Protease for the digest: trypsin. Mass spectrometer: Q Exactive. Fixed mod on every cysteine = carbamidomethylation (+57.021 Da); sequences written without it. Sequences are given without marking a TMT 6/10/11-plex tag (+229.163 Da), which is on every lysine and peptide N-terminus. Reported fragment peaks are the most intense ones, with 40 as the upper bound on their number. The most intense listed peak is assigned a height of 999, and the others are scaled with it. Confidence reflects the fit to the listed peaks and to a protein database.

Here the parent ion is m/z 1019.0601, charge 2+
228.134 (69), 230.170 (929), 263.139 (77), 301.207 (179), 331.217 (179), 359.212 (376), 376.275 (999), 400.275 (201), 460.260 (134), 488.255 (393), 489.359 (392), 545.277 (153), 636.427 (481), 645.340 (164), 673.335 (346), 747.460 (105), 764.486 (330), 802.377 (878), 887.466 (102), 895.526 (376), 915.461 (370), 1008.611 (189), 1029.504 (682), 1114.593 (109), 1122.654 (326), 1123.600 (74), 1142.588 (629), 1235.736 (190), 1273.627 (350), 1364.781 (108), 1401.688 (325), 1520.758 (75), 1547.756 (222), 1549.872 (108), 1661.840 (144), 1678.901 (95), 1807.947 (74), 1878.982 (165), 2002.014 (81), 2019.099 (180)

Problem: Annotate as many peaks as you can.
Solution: 376.275 (y1 +K) | 489.359 (y2 +I) | 636.427 (y3 +F) | 764.486 (y4 +Q) | 895.526 (y5 +M) | 1008.611 (y6 +L) | 1122.654 (y7 +N) | 1235.736 (y8 +I) | 1364.781 (y9 +E) | 1549.872 (y11 +GQ) | 1678.901 (y12 +E) | 359.212 (b1 +E) | 488.255 (b2 +E) | 545.277 (b3 +G) | 673.335 (b4 +Q) | 802.377 (b5 +E) | 915.461 (b6 +I) | 1029.504 (b7 +N) | 1142.588 (b8 +L) | 1273.627 (b9 +M) | 1401.688 (b10 +Q) | 1661.840 (b12 +FI) | 747.460 (y4-NH3) | 331.217 (a1) | 460.260 (a2) | 645.340 (a4) | 887.466 (a6) | 1114.593 (a8) | 228.134 (internal-IN) | 230.170 (tag ion)

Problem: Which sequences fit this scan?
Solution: EEGQEINLMQFIK
Posterior probability: 99%
Alternative assignments: -

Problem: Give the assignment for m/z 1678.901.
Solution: m/z 1678.901: y12, the last 12 residues (EGQEINLMQFIK), charge 1+.

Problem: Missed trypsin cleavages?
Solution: It has none.

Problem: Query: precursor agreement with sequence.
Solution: The m/z should be 1019.0582 in theory, so the error is +1.9 ppm.